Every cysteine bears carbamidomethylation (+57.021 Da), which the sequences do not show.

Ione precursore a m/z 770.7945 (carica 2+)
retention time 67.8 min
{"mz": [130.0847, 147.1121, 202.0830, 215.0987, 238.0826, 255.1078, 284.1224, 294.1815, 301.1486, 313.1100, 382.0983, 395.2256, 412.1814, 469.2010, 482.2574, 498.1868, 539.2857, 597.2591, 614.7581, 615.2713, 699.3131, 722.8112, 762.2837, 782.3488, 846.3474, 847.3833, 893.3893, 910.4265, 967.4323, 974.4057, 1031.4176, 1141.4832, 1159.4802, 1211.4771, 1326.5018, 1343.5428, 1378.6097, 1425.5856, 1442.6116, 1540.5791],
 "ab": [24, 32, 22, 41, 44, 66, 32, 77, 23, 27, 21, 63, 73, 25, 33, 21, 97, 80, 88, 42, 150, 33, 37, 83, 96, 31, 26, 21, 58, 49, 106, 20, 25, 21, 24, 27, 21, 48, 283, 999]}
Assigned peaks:
mz,ion
147.1121,y1 +K
294.1815,y2 +F
395.2256,y3 +T
482.2574,y4 +S
539.2857,y5 +G
699.3131,y6 +C
846.3474,y7 +M(ox)
974.4057,y8 +Q
1031.4176,y9 +G
1159.4802,y10 +Q
1326.5018,y11 +S(ph)
215.0987,b2 +VD
382.0983,b3 +S(ph)
130.0847,y1-NH3
782.3488,y7-CH4SO
967.4323,y9-CH4SO
1141.4832,y10-H2O
614.7581,y11-H3PO4 2+
1343.5428,y12-H3PO4
284.1224,b3-H3PO4
412.1814,b4-H3PO4
469.2010,b5-H3PO4
597.2591,b6-H3PO4
762.2837,precursor-NH3 2+
1540.5791,precursor
Match: VDS(ph)QGQM(ox)CGSTFK - 99%
Monoisotopic mass: 1539.5735 Da | Mass error: +0.6 ppm | Intensity explained: 76% | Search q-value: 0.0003 | Residues whose order the peaks leave open: V1-D2

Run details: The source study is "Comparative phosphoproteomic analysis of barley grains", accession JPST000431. The study asks how abscisic acid signalling through protein phosphorylation changes during after-ripening, when barley seed dormancy is lost. Phosphoproteomes of embryos from barley grains were compared. Experimental condition: organism: Hordeum vulgare; material: seed embryo; extract: phosphopeptide enrichment (HAMMOC). The proteins were cleaved with trypsin. The mass spectrometer used for acquisition was TripleTOF 5600.